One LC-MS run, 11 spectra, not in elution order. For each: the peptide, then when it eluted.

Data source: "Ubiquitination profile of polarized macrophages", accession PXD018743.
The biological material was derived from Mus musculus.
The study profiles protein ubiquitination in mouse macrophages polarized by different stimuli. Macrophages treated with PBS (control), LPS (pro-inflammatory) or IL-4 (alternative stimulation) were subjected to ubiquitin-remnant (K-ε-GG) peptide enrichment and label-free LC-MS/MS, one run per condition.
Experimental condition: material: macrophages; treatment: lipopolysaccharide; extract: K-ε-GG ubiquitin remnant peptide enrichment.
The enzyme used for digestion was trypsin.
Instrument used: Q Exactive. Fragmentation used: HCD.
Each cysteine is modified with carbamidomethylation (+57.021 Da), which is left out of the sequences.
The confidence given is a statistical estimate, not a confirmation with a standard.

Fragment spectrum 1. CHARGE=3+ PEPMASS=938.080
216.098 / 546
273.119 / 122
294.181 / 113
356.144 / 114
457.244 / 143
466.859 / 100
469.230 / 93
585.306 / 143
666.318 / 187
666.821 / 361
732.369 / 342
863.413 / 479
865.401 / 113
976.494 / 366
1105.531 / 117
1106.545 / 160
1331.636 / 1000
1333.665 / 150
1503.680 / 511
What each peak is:
- b2, 216.098
- b3, 273.119
- y2, 294.181
- internal-PEE, 356.144
- y3, 457.244
- internal-PEEL, 469.230
- y4, 585.306
- y10^2, 666.318
- y5, 732.369
- y6, 863.413
- y7, 976.494
- y8, 1105.531
- y10, 1331.636
- y12, 1503.680
Interpretation: SQGCNDEYK[+114.0429]LGDPEELMFQYFK (0.99)
tR = 81.7 min

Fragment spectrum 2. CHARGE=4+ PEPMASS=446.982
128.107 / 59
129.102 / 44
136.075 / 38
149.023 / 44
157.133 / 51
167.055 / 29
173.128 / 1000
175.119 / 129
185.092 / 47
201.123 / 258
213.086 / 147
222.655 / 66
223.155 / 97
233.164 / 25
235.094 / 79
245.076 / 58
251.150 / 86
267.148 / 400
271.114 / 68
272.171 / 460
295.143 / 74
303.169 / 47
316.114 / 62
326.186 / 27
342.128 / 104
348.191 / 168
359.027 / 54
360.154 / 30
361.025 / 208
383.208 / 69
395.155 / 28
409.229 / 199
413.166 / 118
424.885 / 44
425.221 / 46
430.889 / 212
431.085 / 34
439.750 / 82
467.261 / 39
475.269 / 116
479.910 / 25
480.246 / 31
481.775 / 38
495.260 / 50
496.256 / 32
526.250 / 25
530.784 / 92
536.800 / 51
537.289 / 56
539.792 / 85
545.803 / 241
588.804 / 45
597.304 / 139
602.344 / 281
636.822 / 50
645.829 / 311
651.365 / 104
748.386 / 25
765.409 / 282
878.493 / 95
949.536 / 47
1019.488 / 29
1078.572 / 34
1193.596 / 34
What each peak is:
- a2, 173.128
- y1, 175.119
- internal-PD-CO, 185.092
- b2, 201.123
- internal-PD, 213.086
- internal-DE, 245.076
- internal-FF-CO, 267.148
- y2, 272.171
- internal-FF, 295.143
- internal-DEA, 316.114
- y4^2, 326.186
- internal-PDE, 342.128
- b3, 348.191
- internal-FPD, 360.154
- y5^2, 383.208
- y3, 409.229
- internal-PDEA, 413.166
- y13^4, 425.221
- y10^3, 430.889
- y6^2, 439.750
- a4, 467.261
- y7^2, 475.269
- y11^3, 479.910
- y11^3 M+1, 480.246
- b4, 495.260
- internal-PDEAI, 526.250
- y8-H2O^2, 530.784
- y8^2, 539.792
- y9^2, 597.304
- y10-H2O^2, 636.822
- y10^2, 645.829
- y4, 651.365
- y5-NH3, 748.386
- y5, 765.409
- y6, 878.493
- y7, 949.536
- y8, 1078.572
- y9, 1193.596
Interpretation: SLFFPDEAINK[+114.0429]HPR (0.99)
tR = 52.7 min

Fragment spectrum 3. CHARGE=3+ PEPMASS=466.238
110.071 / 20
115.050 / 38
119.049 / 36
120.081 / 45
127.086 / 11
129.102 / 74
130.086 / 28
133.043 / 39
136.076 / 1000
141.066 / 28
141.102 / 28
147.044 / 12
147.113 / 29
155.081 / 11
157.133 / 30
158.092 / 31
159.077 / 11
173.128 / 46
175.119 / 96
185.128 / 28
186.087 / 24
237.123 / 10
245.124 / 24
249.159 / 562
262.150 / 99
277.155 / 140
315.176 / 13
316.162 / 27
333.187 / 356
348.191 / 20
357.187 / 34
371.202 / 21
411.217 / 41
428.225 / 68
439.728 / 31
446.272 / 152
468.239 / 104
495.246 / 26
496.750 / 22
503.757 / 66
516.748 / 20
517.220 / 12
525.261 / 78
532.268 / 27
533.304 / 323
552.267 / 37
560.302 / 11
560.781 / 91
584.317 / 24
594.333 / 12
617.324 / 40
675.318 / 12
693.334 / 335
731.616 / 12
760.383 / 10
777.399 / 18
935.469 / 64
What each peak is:
- imm. C(cam), 133.043
- imm. Y, 136.076
- internal-AS-H2O, 141.066
- internal-LA-CO, 157.133
- y1-NH3, 158.092
- internal-AS, 159.077
- y1, 175.119
- internal-LA, 185.128
- internal-AN, 186.087
- y2-NH3, 245.124
- a2, 249.159
- y2, 262.150
- b2, 277.155
- y3-H2O, 315.176
- y3-NH3, 316.162
- y3, 333.187
- b3, 348.191
- internal-NK[+114.0429], 357.187
- internal-ANK[+114.0429], 428.225
- y4, 446.272
- y7^2, 468.239
- y8-NH3^2, 516.748
- internal-NK[+114.0429]C, 517.220
- y8^2, 525.261
- y5, 533.304
- y9-NH3^2, 552.267
- y9^2, 560.781
- y10^2, 617.324
- y6-H2O, 675.318
- y6, 693.334
- y7, 935.469
Interpretation: YLANK[+114.0429]CSIASR (0.99)
tR = 30.9 min

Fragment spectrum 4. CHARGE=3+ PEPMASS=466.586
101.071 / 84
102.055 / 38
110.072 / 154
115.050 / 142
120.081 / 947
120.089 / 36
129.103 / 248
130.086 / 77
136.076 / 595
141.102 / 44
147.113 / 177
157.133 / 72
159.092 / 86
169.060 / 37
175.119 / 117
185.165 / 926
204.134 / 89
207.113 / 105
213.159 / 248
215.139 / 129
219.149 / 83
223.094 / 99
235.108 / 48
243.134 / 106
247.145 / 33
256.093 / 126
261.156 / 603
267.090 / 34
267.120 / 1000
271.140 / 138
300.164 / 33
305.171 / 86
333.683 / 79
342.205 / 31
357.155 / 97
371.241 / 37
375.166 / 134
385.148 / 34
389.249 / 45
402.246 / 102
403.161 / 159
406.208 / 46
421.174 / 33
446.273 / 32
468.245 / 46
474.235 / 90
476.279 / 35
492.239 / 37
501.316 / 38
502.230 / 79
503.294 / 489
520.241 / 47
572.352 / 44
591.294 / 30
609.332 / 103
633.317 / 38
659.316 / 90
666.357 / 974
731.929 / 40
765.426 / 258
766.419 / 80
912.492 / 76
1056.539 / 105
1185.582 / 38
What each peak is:
- imm. E, 102.055
- internal-GG, 115.050
- imm. F, 120.081
- y1-H2O, 129.103
- y1-NH3, 130.086
- imm. Y, 136.076
- y1, 147.113
- a2, 185.165
- y2, 204.134
- internal-SF-CO, 207.113
- b2, 213.159
- internal-IE-CO, 215.139
- internal-FV-CO, 219.149
- internal-SF, 235.108
- internal-IE, 243.134
- internal-FV, 247.145
- y3, 261.156
- y5^2, 333.683
- b3, 342.205
- internal-YK[+114.0429], 406.208
- internal-EGSF, 421.174
- b5-H2O, 468.245
- y4, 503.294
- b6, 633.317
- y5, 666.357
- y6, 765.426
- y7, 912.492
- y9, 1056.539
- y10, 1185.582
Interpretation: VIEGSFVYK[+114.0429]GGK (0.99)
tR = 41.2 min

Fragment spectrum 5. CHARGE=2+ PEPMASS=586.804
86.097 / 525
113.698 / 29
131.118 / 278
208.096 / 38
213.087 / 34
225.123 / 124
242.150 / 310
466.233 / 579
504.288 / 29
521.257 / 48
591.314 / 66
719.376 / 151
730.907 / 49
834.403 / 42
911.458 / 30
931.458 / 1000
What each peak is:
- imm. L/I, 86.097
- internal-PD, 213.087
- b2-NH3, 225.123
- b2, 242.150
- y7^2, 466.233
- y3, 504.288
- y8-H2O^2, 521.257
- y4, 591.314
- y5, 719.376
- y6, 834.403
- b7, 911.458
- y7, 931.458
Interpretation: LQPDQSK[+114.0429]SR (0.99)
tR = 17.1 min

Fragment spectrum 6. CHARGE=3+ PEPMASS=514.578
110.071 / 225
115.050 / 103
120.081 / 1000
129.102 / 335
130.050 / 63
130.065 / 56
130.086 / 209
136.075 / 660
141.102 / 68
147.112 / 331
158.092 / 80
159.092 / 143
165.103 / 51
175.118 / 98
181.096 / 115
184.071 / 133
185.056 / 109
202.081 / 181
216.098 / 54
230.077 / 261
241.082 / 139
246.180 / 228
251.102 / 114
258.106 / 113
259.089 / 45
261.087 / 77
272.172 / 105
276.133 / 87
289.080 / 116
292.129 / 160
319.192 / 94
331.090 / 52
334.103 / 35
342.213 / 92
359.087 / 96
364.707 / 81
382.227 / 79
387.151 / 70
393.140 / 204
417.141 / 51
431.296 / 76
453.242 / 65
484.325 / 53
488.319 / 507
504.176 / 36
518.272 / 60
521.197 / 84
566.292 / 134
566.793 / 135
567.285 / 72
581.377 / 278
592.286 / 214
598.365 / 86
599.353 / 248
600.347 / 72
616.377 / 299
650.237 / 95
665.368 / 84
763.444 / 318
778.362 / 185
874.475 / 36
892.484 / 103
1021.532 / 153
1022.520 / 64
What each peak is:
- imm. F, 120.081
- y1-H2O, 129.102
- y1-NH3, 130.086
- imm. Y, 136.075
- y1, 147.112
- a2, 202.081
- b2, 230.077
- y2, 246.180
- internal-QE, 258.106
- internal-FQ, 276.133
- internal-YQ, 292.129
- internal-K[+114.0429]V, 342.213
- y5^2, 382.227
- internal-QEE, 387.151
- b3, 393.140
- y3, 488.319
- b4-NH3, 504.176
- internal-FQK[+114.0429], 518.272
- b4, 521.197
- y8-H2O^2, 566.292
- y8-H2O^2 M+1, 566.793
- y4-H2O, 598.365
- y4-NH3, 599.353
- y4, 616.377
- b5, 650.237
- y5, 763.444
- y6-H2O, 874.475
- y6, 892.484
- y7, 1021.532
Interpretation: NDYQEEFQK[+114.0429]VK (0.99)
tR = 40.9 min

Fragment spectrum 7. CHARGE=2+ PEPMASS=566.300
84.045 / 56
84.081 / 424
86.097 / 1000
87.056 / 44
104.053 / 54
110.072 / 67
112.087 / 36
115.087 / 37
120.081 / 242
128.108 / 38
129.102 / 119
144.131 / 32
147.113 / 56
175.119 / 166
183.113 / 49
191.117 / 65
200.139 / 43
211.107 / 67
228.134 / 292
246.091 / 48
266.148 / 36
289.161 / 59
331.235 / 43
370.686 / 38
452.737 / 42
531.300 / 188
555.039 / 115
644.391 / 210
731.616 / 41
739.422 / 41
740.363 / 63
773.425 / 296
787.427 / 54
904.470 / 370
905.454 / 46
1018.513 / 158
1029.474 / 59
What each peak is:
- imm. E-H2O, 84.045
- imm. L/I, 86.097
- imm. N, 87.056
- imm. M, 104.053
- imm. R-NH3, 112.087
- y1, 175.119
- a2, 200.139
- b2-NH3, 211.107
- b2, 228.134
- internal-NM, 246.091
- y2, 289.161
- y6^2, 452.737
- y3, 531.300
- y4, 644.391
- y5, 773.425
- y6, 904.470
- y7, 1018.513
Interpretation: INMELK[+114.0429]NR (0.99)
tR = 33.1 min

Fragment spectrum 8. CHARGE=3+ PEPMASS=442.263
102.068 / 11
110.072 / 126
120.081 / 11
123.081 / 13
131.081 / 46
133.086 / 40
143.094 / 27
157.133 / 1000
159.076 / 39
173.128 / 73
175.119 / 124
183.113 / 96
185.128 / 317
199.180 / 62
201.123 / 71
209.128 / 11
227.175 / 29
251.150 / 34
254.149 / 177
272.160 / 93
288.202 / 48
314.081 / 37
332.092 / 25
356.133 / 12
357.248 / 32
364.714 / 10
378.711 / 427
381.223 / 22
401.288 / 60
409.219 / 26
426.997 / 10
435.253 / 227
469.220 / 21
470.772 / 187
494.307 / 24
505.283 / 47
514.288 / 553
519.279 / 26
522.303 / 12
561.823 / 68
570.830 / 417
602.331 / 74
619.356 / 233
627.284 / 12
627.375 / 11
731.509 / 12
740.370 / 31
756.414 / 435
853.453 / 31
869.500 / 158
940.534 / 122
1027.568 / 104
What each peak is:
- imm. H, 110.072
- imm. F, 120.081
- a2, 173.128
- y1, 175.119
- b2-H2O, 183.113
- b2, 201.123
- b3-H2O, 254.149
- b3, 272.160
- y2, 288.202
- b7^2, 378.711
- y3, 401.288
- internal-SALH, 409.219
- internal-HFSP, 469.220
- y8^2, 470.772
- a5, 494.307
- b5, 522.303
- b7, 756.414
- b8, 853.453
- y8, 940.534
Interpretation: LSALHFSPALLR (0.99)
tR = 80.0 min

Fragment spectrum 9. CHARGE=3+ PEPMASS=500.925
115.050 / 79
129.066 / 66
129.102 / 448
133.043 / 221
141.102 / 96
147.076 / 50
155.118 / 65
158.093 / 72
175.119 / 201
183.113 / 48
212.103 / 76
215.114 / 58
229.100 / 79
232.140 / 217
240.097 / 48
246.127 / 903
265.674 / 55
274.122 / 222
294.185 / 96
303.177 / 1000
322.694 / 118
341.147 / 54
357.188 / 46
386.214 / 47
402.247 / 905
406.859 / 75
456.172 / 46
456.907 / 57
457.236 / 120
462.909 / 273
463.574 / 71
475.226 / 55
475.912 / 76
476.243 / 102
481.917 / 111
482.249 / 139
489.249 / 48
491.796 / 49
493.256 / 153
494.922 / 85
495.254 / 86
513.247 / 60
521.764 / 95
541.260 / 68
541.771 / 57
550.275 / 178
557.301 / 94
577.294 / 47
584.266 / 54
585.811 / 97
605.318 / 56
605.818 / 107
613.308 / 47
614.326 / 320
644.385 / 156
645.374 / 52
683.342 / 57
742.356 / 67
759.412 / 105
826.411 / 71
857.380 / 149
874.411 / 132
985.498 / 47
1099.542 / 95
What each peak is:
- internal-AG, 129.066
- a1, 133.043
- y1-NH3, 158.093
- y1, 175.119
- internal-PN, 212.103
- y2-NH3, 215.114
- y2, 232.140
- a2, 246.127
- b2, 274.122
- y3, 303.177
- y5^2, 322.694
- internal-PNE, 341.147
- y4, 402.247
- internal-PNED, 456.172
- b4-NH3, 482.249
- precursor-H2O^3, 494.922
- precursor-NH3^3, 495.254
- b8-H2O^2, 541.260
- y9-NH3^2, 541.771
- y9^2, 550.275
- y10-H2O^2, 605.318
- y10-NH3^2, 605.818
- b5, 613.308
- y10^2, 614.326
- y5, 644.385
- b6, 742.356
- y6, 759.412
- b7, 857.380
- y9, 1099.542
Interpretation: CIKPNEDK[+114.0429]VAGR (0.99)
tR = 22.2 min

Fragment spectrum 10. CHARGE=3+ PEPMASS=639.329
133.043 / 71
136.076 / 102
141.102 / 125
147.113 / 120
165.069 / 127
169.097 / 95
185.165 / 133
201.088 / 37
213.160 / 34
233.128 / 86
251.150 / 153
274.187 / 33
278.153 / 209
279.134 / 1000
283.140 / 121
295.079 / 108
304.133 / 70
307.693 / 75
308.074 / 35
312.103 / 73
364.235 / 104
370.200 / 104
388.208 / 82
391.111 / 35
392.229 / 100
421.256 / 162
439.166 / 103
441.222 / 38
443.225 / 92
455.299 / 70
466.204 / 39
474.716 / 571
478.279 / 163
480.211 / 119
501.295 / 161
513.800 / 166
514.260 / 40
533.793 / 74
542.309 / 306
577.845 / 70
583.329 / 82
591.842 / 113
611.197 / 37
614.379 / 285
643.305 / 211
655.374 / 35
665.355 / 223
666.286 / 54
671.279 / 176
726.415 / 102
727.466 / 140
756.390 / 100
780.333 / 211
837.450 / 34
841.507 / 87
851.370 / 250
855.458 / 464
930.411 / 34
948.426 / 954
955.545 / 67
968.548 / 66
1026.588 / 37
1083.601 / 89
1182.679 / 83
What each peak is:
- y1, 147.113
- a2, 185.165
- b2, 213.160
- y2, 278.153
- internal-PAN, 283.140
- internal-K[+114.0429]AE, 443.225
- b3, 455.299
- y8-NH3^2, 466.204
- y8^2, 474.716
- y4, 480.211
- internal-K[+114.0429]AEA, 514.260
- b5, 655.374
- y5, 666.286
- internal-PANWSD, 671.279
- b6, 726.415
- y6, 780.333
- b7-H2O, 837.450
- y7, 851.370
- b7, 855.458
- y8-H2O, 930.411
- y8, 948.426
- b8, 968.548
Interpretation: LVK[+114.0429]AEAEIPANWSDMK (0.90)
tR = 56.2 min

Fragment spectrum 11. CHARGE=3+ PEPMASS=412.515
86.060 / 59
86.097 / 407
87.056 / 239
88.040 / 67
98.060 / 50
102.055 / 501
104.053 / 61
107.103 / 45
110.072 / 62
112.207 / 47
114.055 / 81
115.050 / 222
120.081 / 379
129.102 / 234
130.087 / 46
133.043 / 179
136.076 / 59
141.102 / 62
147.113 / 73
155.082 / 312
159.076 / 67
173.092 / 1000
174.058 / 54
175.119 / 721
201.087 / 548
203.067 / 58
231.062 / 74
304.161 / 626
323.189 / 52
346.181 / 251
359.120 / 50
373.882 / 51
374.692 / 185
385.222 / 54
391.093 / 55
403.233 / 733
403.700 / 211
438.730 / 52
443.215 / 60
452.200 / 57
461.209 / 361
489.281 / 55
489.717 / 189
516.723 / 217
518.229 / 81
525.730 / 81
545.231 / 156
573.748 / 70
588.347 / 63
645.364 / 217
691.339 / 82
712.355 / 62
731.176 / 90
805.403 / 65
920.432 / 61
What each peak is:
- imm. D, 88.040
- imm. E, 102.055
- imm. C(cam), 133.043
- a2, 173.092
- y1, 175.119
- b2, 201.087
- internal-DD-CO, 203.067
- internal-DD, 231.062
- y2, 304.161
- y4^2, 323.189
- y3-H2O, 385.222
- internal-DDC, 391.093
- y3, 403.233
- y6-NH3^2, 452.200
- y7^2, 518.229
- y8-H2O^2, 573.748
- y4, 645.364
- y5, 805.403
- y6, 920.432
Interpretation: AEDDCK[+114.0429]VER (0.99)
tR = 18.1 min